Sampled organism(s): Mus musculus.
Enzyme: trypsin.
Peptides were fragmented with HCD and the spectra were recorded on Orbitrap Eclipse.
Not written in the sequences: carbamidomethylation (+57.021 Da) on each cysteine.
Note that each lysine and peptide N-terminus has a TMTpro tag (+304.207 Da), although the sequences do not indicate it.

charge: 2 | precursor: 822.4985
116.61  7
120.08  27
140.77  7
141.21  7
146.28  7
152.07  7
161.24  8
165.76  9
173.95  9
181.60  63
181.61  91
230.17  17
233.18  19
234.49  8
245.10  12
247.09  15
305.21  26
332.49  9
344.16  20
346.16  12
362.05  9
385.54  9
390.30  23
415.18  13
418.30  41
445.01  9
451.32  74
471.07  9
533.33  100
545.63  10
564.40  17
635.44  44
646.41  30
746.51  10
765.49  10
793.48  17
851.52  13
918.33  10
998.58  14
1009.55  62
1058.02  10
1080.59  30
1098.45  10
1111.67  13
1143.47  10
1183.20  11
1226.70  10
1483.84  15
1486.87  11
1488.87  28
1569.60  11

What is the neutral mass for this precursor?
Neutral mass: 1642.982 Da; formula: (m/z − 1.00728) × 2.

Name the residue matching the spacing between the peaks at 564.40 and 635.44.
Here the gap is 71.04, a match for alanine (A) with its residue mass of 71.04.

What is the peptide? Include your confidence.
IDLFTDAIK (prob. 0.99)

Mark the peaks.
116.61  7 [unassigned]
120.08  27 [imm F]
140.77  7 [unassigned]
141.21  7 [unassigned]
146.28  7 [unassigned]
152.07  7 [unassigned]
161.24  8 [unassigned]
165.76  9 [unassigned]
173.95  9 [unassigned]
181.60  63 [unassigned]
181.61  91 [unassigned]
230.17  17 [unassigned]
233.18  19 [unassigned]
234.49  8 [unassigned]
245.10  12 [unassigned]
247.09  15 [unassigned]
305.21  26 [tag ion]
332.49  9 [unassigned]
344.16  20 [unassigned]
346.16  12 [unassigned]
362.05  9 [unassigned]
385.54  9 [unassigned]
390.30  23 [a1]
415.18  13 [unassigned]
418.30  41 [b1]
445.01  9 [unassigned]
451.32  74 [y1]
471.07  9 [unassigned]
533.33  100 [b2]
545.63  10 [unassigned]
564.40  17 [y2]
635.44  44 [y3]
646.41  30 [b3]
746.51  10 [unassigned]
765.49  10 [a4]
793.48  17 [b4]
851.52  13 [y5]
918.33  10 [unassigned]
998.58  14 [y6]
1009.55  62 [b6]
1058.02  10 [unassigned]
1080.59  30 [b7]
1098.45  10 [unassigned]
1111.67  13 [y7]
1143.47  10 [unassigned]
1183.20  11 [unassigned]
1226.70  10 [y8]
1483.84  15 [unassigned]
1486.87  11 [unassigned]
1488.87  28 [unassigned]
1569.60  11 [unassigned]